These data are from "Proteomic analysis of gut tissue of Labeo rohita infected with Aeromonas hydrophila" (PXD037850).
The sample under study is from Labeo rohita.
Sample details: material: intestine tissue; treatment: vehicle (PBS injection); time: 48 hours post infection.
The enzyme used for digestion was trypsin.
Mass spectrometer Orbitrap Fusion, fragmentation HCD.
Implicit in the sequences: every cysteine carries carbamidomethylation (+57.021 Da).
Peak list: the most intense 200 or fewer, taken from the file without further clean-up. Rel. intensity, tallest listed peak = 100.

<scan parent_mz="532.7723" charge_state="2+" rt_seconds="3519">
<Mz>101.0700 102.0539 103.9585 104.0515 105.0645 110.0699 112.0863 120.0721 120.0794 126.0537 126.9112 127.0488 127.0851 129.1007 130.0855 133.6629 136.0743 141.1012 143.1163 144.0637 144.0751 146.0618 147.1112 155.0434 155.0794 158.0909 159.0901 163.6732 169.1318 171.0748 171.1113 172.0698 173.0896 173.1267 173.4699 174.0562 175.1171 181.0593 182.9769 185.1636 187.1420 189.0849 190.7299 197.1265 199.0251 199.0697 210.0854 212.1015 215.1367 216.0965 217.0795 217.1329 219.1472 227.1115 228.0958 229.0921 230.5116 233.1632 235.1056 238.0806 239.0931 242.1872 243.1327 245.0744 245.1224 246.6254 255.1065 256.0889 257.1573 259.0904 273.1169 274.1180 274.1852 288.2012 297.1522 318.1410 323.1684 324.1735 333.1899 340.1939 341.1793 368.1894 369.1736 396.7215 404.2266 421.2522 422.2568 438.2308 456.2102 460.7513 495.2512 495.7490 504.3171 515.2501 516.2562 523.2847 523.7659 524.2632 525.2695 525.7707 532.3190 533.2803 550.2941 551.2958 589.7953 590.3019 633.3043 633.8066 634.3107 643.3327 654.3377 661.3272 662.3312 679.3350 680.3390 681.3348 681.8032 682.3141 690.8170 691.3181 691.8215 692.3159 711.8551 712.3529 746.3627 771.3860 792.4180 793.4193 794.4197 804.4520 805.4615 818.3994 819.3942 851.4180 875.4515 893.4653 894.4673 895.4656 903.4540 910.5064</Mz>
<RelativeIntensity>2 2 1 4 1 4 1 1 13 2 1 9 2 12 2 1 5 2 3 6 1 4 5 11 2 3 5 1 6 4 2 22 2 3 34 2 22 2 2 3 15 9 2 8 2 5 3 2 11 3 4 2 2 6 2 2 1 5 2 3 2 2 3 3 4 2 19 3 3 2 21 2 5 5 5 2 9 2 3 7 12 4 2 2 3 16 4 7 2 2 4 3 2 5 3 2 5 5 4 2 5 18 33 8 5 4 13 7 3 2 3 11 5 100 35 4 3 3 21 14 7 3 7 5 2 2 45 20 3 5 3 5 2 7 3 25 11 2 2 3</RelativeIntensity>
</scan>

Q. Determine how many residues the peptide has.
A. It has 9 residues.

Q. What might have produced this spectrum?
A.
- GNTLEEFVR: 0.99

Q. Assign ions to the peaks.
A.
102.0539  immonium E
112.0863  immonium R-NH3
120.0794  immonium F
144.0751  a2
155.0434  b2-NH3
158.0909  y1-NH3
172.0698  b2
175.1171  y1
187.1420  internal TL-CO
197.1265  internal TL-H2O
215.1367  internal TL
216.0965  internal NT
243.1327  internal LE
245.1224  a3
255.1065  b3-H2O
256.0889  b3-NH3
257.1573  y2-NH3
259.0904  internal EE
273.1169  b3
274.1180  b3 iso1
274.1852  y2
368.1894  b4-H2O
369.1736  b4-NH3
404.2266  y3-NH3
421.2522  y3
422.2568  y3 iso1
438.2308  y7-H2O++
495.2512  y8-H2O++
495.7490  y8-H2O++ iso1
523.7659  parent-H2O++
524.2632  parent-H2O++ iso1
550.2941  y4
551.2958  y4 iso1
661.3272  y5-H2O
662.3312  y5-H2O iso1
679.3350  y5
680.3390  y5 iso1
792.4180  y6
793.4193  y6 iso1
794.4197  y6 iso2
875.4515  y7-H2O
893.4653  y7
894.4673  y7 iso1
895.4656  y7 iso2

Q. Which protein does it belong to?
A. Fibronectin (ROHU_018088, A0A498NCX8), residues 1155 to 1163; the same sequence is also encoded elsewhere (other genes: 1).

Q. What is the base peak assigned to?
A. The peak at m/z 679.3350 is assigned to y5, which represents the last 5 residues (EEFVR), charge 1+.

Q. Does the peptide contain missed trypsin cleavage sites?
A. The peptide contains none.